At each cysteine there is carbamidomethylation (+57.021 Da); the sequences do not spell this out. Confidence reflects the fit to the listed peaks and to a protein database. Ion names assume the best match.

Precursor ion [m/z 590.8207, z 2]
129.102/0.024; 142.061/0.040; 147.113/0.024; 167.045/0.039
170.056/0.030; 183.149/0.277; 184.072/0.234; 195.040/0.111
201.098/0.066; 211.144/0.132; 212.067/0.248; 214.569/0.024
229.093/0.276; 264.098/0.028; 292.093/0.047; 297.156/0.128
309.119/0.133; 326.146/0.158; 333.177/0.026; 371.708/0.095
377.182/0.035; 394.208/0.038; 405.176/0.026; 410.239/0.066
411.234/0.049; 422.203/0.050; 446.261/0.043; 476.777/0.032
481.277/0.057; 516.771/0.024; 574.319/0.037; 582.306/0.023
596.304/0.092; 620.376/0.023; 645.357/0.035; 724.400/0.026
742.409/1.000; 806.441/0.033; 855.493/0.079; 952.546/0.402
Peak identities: 147.113 [y1]; 333.177 [y3]; 446.261 [y4]; 574.319 [y5]; 645.357 [y6]; 742.409 [y7]; 371.708 [y7 2+]; 855.493 [y8]; 952.546 [y9]; 476.777 [y9 2+]; 229.093 [b2]; 326.146 [b3]; 129.102 [y1-H2O]; 724.400 [y7-H2O]; 212.067 [b2-NH3]; 309.119 [b3-NH3]; 422.203 [b4-NH3]; 201.098 [a2]; 582.306 [prec-NH3 2+]; 183.149 [internal PL-CO]; 211.144 [internal PL]; 297.156 [internal PAQ]; 410.239 [internal LPAQ]; 481.277 [internal PAQLA]; 596.304 [internal PAQLAD]; 620.376 [internal PLPAQL]
Putative peptide: NNPLPAQLADK
Confidence: 99%
Elemental formula: C51H85N15O17
Theoretical neutral mass: 1179.6248 Da
Precursor mass error: +1.7 ppm
Explained intensity: 82%
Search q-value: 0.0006
Neutral mass: 1179.627 Da
Residues the ladder does not order: A9-D10

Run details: The biological material was derived from Legionella pneumophila. Digestion enzyme: trypsin. Acquisition: HCD on Q Exactive.